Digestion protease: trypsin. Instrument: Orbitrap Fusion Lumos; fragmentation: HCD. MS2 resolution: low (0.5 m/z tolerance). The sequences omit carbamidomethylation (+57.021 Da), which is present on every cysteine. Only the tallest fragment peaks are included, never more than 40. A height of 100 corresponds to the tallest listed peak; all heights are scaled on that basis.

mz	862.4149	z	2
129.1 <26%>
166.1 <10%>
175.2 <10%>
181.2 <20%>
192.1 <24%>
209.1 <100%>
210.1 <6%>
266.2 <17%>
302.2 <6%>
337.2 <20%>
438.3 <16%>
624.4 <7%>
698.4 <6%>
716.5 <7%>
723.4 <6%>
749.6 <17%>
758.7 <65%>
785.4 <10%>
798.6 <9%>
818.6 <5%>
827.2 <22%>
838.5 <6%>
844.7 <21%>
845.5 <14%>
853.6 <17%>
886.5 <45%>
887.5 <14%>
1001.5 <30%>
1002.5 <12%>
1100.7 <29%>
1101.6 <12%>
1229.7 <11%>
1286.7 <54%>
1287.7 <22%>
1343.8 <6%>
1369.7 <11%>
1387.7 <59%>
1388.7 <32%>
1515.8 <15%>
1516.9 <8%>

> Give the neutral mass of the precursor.
The expression (m/z − 1.00728) × 2 evaluates to 1722.815 Da.

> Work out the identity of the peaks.
175.2  y1
698.4  y6
785.4  y7
886.5  y8
1001.5  y9
1100.7  y10
1229.7  y11
1286.7  y12
1387.7  y13
1515.8  y14
758.7  y14²⁺
827.2  y15²⁺
209.1  b2
337.2  b3
438.3  b4
624.4  b6
723.4  b7
838.5  b8
1369.7  y13-H2O
749.6  y14-H2O²⁺
192.1  b2-NH3
1343.8  b13-H2O
181.2  a2
853.6  prec-H2O²⁺
887.5  y8 iso1
1002.5  y9 iso1
1101.6  y10 iso1
1287.7  y12 iso1
1388.7  y13 iso1
1516.9  y14 iso1

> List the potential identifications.
  AHKTGEVDTSTSFTSR: 99%

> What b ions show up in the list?
b2, b3, b4, b6, b7 and b8.

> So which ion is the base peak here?
The peak at m/z 209.1 is assigned to b2, which represents the first 2 residues (AH), charge 1+.

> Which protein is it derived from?
Uncharacterized protein (A0A913X0D8), residues 468 to 483 (shared; other genes: 1).